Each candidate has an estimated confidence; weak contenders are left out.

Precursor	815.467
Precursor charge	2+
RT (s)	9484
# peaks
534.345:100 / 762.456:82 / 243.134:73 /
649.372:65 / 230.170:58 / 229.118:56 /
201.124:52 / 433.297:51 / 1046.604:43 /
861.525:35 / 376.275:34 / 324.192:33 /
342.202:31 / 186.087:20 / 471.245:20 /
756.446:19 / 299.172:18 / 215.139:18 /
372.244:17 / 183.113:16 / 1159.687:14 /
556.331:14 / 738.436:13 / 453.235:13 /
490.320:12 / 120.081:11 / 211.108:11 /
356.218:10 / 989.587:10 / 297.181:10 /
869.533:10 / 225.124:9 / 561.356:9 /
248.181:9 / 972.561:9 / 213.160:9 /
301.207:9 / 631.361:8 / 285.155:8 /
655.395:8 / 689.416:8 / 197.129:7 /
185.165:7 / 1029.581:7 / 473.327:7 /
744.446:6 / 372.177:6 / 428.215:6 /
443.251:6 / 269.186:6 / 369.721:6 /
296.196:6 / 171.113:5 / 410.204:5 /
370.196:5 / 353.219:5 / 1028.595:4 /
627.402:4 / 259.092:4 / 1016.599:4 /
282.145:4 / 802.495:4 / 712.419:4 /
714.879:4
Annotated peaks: 171.113 int LG | 185.165 int VL-CO | 186.087 int GQ | 201.124 a2 | 211.108 b2-H2O | 213.160 int VL | 215.139 int LE-CO | 225.124 int LE-H2O | 229.118 b2 | 230.170 tag ion | 243.134 int LE | 285.155 int GQV | 299.172 int LGQ | 324.192 b3-H2O | 342.202 b3 | 356.218 int LEL | 376.275 y1 | 428.215 int ELGQ | 433.297 y2 | 443.251 a4 | 453.235 b4-H2O | 471.245 b4 | 534.345 y3 | 631.361 y4-H2O | 649.372 y4 | 744.446 y5-H2O | 762.456 y5 | 861.525 y6 | 972.561 y7-NH3 | 989.587 y7 | 1028.595 y8-H2O | 1029.581 y8-NH3 | 1046.604 y8 | 1159.687 y9
Peptide candidates:
  EVLELGQVLDTGK[TMT6plex] (0.99)
Mods: a TMT 6/10/11-plex tag on K13; Formula: C69[13C]4H125N16[15N]O24; Share of listed intensity explained: 79%; Bond coverage: 11 of 12; Protein match: Protein canopy homolog 4 (CNPY4, Q8N129); Location: 60-72; Organism: Homo sapiens

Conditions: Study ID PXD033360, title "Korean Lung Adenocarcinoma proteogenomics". The sample was sourced from Homo sapiens. Recorded for this sample: material: lung tissue; clinical group: never-smoker lung adenocarcinoma without EGFR or ALK alteration; extract: tryptic peptides, high-pH reversed-phase fraction, global proteome; fraction: 1. The peptides result from digestion with trypsin. The instrument in this experiment was Q Exactive; ions were fragmented by HCD.